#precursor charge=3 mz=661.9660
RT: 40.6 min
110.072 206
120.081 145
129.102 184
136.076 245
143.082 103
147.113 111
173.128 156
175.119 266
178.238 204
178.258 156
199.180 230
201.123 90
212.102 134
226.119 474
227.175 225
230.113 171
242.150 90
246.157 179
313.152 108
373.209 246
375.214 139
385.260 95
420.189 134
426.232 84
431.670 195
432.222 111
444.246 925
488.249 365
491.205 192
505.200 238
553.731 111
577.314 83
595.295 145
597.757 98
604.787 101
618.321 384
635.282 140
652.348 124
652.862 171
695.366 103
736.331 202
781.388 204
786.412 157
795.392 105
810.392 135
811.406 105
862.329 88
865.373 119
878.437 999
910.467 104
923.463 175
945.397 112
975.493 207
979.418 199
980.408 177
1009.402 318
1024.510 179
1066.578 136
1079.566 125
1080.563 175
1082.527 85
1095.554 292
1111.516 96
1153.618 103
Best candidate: YM(ox)HHYNFPPYSVGEAR
Estimated confidence: 99%
Modifications: oxidation on M2
Mass error: +1.4 ppm
Backbone bonds with an ion: 8 of 15
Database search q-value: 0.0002
Order taken from the database: Y1-N6, S11-V12, G13-E14
Peak labels:
110.072,H immonium
120.081,F immonium
136.076,Y immonium
175.119,y1
246.157,y2
431.670,b6^2
432.222,y4
488.249,y9^2
505.200,b7^2
553.731,b8^2
618.321,y6
781.388,y7
862.329,b6
878.437,y8
945.397,b7-CH4SO
975.493,y9
1009.402,b7

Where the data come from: Sample species: Moorella thermoacetica ATCC 39073. Experimental condition: strain: ATCC 39073. Digest: trypsin. The spectra come from Orbitrap Fusion Lumos, and fragmentation was by HCD.